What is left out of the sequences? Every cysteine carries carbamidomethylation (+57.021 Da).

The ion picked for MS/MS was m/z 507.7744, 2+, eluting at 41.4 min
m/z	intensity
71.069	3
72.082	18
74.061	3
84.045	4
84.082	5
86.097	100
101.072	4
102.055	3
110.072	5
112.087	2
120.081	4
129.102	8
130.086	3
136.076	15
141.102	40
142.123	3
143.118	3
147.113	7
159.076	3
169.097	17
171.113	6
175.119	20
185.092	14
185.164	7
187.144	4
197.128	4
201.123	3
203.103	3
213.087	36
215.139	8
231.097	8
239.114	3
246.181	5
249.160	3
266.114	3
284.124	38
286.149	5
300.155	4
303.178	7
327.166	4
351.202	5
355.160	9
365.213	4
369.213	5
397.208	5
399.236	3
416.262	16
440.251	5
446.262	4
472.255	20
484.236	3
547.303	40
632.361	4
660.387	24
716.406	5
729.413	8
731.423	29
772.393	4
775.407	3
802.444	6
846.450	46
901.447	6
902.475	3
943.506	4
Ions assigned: 84.045 (imm Q-NH3), 86.097 (imm L/I), 101.072 (imm Q), 112.087 (imm R-NH3), 141.102 (a2), 169.097 (b2), 175.119 (y1), 185.092 (internal PD-CO), 213.087 (internal PD), 266.114 (b3-H2O), 284.124 (b3), 286.149 (y2-NH3), 300.155 (internal DAL), 303.178 (y2), 327.166 (a4), 355.160 (b4), 397.208 (internal PDAL), 399.236 (y3-NH3), 416.262 (y3), 472.255 (y8 2+), 547.303 (y4), 660.387 (y5), 731.423 (y6), 846.450 (y7), 943.506 (y8)
Sequence: APDALMLQR
Estimated probability: 99%
Chemical formula: C43H75N13O13S
Precursor error: +1.4 ppm
Bond coverage: 8 of 8
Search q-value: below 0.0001
Order taken from the database: none

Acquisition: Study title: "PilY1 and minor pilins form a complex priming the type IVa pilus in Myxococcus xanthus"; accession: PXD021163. The sample analysed here came from Myxococcus xanthus DK 1622. Conditions of this sample: strain: DK1622 derivative. Enzyme: trypsin. Mass spectrometer used: Q Exactive.